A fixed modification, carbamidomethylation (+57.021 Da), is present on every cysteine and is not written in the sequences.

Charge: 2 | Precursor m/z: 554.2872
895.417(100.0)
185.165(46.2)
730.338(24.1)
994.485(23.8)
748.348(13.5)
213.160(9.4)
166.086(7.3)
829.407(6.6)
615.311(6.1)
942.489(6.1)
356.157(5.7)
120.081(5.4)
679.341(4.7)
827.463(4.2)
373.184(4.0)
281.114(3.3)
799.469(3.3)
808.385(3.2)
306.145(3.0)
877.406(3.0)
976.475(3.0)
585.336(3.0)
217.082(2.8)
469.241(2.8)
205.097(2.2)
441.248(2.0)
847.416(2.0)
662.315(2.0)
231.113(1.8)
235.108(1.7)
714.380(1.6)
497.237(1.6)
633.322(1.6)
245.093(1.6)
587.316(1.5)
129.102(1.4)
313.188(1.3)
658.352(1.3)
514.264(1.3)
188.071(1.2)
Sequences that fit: {"IVSERLEDF": 0.99}
PTMs: none | Elemental formula: C49H78N12O17 | Precursor error: -0.8 ppm | Backbone bonds with an ion: 7 of 8 | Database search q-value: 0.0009 | Species: Caenorhabditis elegans
Ion assignments: 120.08 F immonium | 166.09 y1 | 185.17 a2 | 213.16 b2 | 217.08 internal-SE | 281.11 y2 | 373.18 internal-SER | 514.26 internal-RLED | 585.34 b5 | 662.32 y5-NH3 | 679.34 y5 | 799.47 a7 | 808.39 y6 | 827.46 b7 | 877.41 y7-H2O | 895.42 y7 | 942.49 b8 | 976.48 y8-H2O | 994.49 y8

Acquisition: The sample was sourced from Caenorhabditis elegans. The sample: strain: syp-4::ha(ie29); gfp::cosa-1(meIs8); genotype: HA-tagged SYP-4, GFP-tagged COSA-1; material: meiotic nuclei from germline; time: young adult (48 hours after L1); medium: peptone-enriched nematode growth medium with E. coli OP50; treatment: bait: anti-HA antibody (SYP-4::HA); extract: anti-HA immunoprecipitation, in-gel digestion. Protease for the digest: chymotrypsin.